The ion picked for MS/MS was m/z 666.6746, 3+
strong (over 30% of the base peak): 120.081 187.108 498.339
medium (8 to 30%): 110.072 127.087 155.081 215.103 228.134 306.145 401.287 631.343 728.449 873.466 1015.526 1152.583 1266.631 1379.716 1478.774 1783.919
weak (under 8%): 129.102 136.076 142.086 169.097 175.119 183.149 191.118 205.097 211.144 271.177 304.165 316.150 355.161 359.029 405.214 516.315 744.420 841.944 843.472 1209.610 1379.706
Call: DVTGFVLGGHGDDMVPLVR(me) - possible
Peak annotations: a(2) = 187.108 | Imm-F = 120.081 | y(4) = 498.339 | y(12) = 1266.631 | y(9) = 1015.526 | b(2) = 215.103 | internal TGF = 306.145 | y(10) = 1152.583 | y(17) = 1783.919 | Imm-H = 110.072 | internal LGG = 228.134 | y(6) = 728.449 | y(14) = 1478.774 | y(3) = 401.287 | internal PL-CO = 183.149 | y(7) = 843.472 | y(11) = 1209.610 | internal PL = 211.144 | y(2)-NH3 = 271.177 | internal VTGF = 405.214 | internal GFV = 304.165 | y(13) = 1379.706 | y(16)++ = 841.944 | b(3) = 316.150 | b(4)-H2O = 355.161 | internal GF = 205.097

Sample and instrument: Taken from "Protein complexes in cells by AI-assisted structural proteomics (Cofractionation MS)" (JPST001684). Sample organism: Bacillus subtilis subsp. subtilis str. 168. The sample: strain: 168. The proteins had been digested by trypsin. Instrument for these spectra: Q Exactive.